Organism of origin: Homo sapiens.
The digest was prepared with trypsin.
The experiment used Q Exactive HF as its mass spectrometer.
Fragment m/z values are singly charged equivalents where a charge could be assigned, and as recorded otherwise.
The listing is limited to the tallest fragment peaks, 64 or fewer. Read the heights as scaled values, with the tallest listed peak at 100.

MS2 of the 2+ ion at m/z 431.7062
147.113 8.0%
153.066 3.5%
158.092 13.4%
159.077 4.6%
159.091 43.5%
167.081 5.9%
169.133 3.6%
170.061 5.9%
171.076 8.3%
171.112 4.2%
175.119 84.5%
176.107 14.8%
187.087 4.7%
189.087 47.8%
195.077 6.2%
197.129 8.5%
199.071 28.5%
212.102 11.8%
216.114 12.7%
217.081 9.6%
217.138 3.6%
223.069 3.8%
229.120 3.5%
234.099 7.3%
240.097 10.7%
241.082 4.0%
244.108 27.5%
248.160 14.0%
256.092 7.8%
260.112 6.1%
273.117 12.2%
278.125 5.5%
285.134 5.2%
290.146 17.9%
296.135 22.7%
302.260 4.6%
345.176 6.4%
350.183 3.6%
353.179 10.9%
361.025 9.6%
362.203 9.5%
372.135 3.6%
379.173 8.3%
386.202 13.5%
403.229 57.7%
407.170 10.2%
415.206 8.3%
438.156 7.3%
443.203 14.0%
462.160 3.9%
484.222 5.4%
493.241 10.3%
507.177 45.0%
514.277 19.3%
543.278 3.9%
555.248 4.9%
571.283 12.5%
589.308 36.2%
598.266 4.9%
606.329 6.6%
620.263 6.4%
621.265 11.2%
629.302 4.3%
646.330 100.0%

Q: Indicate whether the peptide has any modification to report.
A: No modification to report.

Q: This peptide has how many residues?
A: It contains 7 residues.

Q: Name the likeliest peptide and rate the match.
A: DTGWLDR (99%)

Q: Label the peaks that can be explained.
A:
y1-NH3: 158.09
TG internal: 159.08
W immonium: 159.09
y1: 175.12
a2: 189.09
b2-H2O: 199.07
GW-CO internal: 216.11
b2: 217.08
LD internal: 229.12
GW internal: 244.11
b3-H2O: 256.09
y2-NH3: 273.12
y2: 290.15
y3-NH3: 386.20
y3: 403.23
y4: 589.31
y5-NH3: 629.30
y5: 646.33

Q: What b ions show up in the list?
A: b2.

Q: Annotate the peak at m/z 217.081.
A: Assignment for m/z 217.081: b2, i.e. the first 2 residues (DT), charge 1+.

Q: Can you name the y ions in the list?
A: y1, y2, y3, y4 and y5.

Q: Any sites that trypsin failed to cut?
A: None.